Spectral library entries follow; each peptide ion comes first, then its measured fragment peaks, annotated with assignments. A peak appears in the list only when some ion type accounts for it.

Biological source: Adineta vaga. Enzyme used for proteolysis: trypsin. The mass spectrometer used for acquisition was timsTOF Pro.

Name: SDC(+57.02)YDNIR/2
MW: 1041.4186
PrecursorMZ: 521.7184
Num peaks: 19
276.065 11 int. DC(+57.02)
288.202 11 y2
363.099 79 b3
385.219 16 y3-NH3
402.246 197 y3
420.690 14 y6++
439.127 20 int. DC(+57.02)Y
500.250 56 y4-NH3
517.275 535 y4
553.168 19 int. C(+57.02)YDN
662.326 37 y5-H2O
663.306 73 y5-NH3
680.338 999 y5
755.231 12 b6
822.345 65 y6-H2O
823.349 90 y6-NH3
840.366 569 y6
937.380 31 y7-H2O
955.387 87 y7
Certainty: almost certain

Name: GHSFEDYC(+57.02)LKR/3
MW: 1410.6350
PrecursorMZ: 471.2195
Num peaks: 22
235.107 37 int. SF
282.121 35 b3
303.216 116 y2
392.147 87 int. FED
399.272 50 y3-NH3
411.177 72 b4-H2O
416.300 185 y3
439.128 50 int. DYC(+57.02)
465.217 44 p-H2O+++
557.255 32 y8-NH3++
558.233 157 b5
559.301 162 y4-NH3
576.329 999 y4
655.248 105 b6-H2O
673.261 382 b6
722.370 33 y5-NH3
739.390 289 y5
836.315 33 b7
854.425 337 y6
965.441 129 y7-H2O
983.465 253 y7
1217.564 385 y9
Certainty: almost certain

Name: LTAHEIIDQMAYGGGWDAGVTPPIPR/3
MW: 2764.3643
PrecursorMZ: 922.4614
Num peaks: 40
272.172 114 y2
290.182 47 y5++
308.196 46 int. PPI
482.306 72 y4
511.274 74 b9++
579.363 999 y5
603.303 46 b11-H2O++
604.830 52 y11++
665.363 127 b6
680.410 702 y6
778.449 102 b7
836.498 384 y8
872.413 71 b16++
872.921 250 y17++
893.471 53 b8
907.538 162 y9
956.431 38 b18-H2O++
984.947 45 b19-H2O++
1152.563 43 b10
1208.640 62 y11
1223.613 339 b11
1322.682 74 y13
1379.708 88 y14
1386.669 47 b12
1443.698 97 b13
1500.719 28 b14
1542.773 258 y15
1557.743 138 b15
1858.851 211 b17
1911.867 62 b18-H2O
1929.882 304 b18
1958.911 44 a19
1986.912 170 b19
2057.977 88 a20
2067.961 59 b20-H2O
2085.972 222 b20
2169.002 148 b21-H2O
2187.015 746 b21
2494.205 176 b24
2765.370 484 p
Certainty: almost certain